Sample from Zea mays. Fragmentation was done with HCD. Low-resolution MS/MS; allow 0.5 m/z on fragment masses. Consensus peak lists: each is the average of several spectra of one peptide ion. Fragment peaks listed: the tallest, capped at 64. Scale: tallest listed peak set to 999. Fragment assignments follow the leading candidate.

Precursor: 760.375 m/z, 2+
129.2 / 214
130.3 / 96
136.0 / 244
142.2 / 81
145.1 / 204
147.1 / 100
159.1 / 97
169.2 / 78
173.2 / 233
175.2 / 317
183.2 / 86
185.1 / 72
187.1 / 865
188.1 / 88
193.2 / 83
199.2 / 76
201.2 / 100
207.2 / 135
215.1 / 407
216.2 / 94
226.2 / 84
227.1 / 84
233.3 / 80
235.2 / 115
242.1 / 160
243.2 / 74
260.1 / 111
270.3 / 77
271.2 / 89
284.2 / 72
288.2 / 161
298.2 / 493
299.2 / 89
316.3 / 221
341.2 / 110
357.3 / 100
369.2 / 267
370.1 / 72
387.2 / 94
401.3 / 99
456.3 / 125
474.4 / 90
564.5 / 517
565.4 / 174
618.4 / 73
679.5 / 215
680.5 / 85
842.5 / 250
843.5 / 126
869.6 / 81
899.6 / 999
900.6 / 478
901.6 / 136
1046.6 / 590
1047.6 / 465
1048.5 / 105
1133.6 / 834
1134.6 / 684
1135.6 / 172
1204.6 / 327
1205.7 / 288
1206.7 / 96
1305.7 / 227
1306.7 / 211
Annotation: 175.2 y1 +R, 401.3 y3 +LL, 564.5 y4 +Y, 679.5 y5 +D, 842.5 y6 +Y, 899.6 y7 +G, 1046.6 y8 +F, 1133.6 y9 +S, 1204.6 y10 +A, 1305.7 y11 +T, 215.1 b2 +DV, 316.3 b3 +T, 387.2 b4 +A, 474.4 b5 +S, 270.3 y2-H2O, 271.2 y2-NH3, 298.2 b3-H2O, 369.2 b4-H2O, 456.3 b5-H2O, 187.1 a2, 288.2 y2 or a3, 136.0 immonium Y, 370.1 b4-H2O 13C, 565.4 y4 13C, 680.5 y5 13C, 843.5 y6 13C, 900.6 y7 13C, 1047.6 y8 13C, 1134.6 y9 13C, 1205.7 y10 13C, 1306.7 y11 13C
Possible peptides:
1) DVTASFGYDYLLR | confident
PTMs: none | Calculated mass: 1518.7355 Da | Matched intensity: 74% | Order taken from the database: D1-V2